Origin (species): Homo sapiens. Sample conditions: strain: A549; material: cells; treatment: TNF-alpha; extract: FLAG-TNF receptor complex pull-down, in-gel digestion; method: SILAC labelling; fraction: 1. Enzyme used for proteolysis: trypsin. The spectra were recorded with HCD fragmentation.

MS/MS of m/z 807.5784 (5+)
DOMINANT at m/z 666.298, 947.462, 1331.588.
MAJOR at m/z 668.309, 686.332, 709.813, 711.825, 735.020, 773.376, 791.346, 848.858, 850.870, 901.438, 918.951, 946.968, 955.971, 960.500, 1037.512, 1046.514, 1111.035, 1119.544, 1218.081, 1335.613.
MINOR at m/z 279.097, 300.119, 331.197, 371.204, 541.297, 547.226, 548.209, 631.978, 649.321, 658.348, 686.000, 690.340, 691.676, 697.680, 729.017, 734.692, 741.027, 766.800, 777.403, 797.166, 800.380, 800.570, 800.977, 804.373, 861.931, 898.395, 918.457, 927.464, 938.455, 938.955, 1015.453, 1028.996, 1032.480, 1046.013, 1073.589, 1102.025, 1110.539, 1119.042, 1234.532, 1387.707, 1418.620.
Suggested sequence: QSPDHPTVGAGVLHITENGPTEVDYSPSDMQDSSLSHK at M+1 (0.90)
Modifications: none
Calculated mass: 4031.8443 Da
Intensity explained: 59%
Protein match: Microtubule-associated protein 1B (MAP1B, P46821)
Protein positions: 1665-1702
Species: Homo sapiens
Measured neutral mass: 4032.856 Da (M+1 peak)
Labelled peaks:
y12²⁺: 666.298
b19-NH3²⁺: 947.462
y12: 1331.588
y13²⁺: 709.813
b19²⁺: 955.971
y15²⁺: 848.858
b22-NH3²⁺: 1111.035
b21-NH3²⁺: 1046.514
y14²⁺: 791.346
y8: 901.438
b18-NH3²⁺: 918.951
y7: 773.376
b22²⁺: 1119.544
b19-H2O²⁺: 946.968
b24-NH3²⁺: 1218.081
y16²⁺: 898.395
internal-SPD: 300.119
b17-NH3²⁺: 861.931
b5-H2O: 547.226
b21-H2O²⁺: 1046.013
b5-NH3: 548.209
y11: 1234.532
b22-H2O²⁺: 1110.539
b18-H2O²⁺: 918.457
y6: 658.348
b18²⁺: 927.464
y13: 1418.620
y9: 1032.480
b14-NH3²⁺: 690.340
internal-DY: 279.097
y3: 371.204
y9-NH3: 1015.453
Looks chimeric with: LLDAQLSTGGIVDPSK, charge 2, m/z 807.44; its peaks: y3 331.197, b5 541.297, y10 960.500, y11 1073.589, y14 1387.707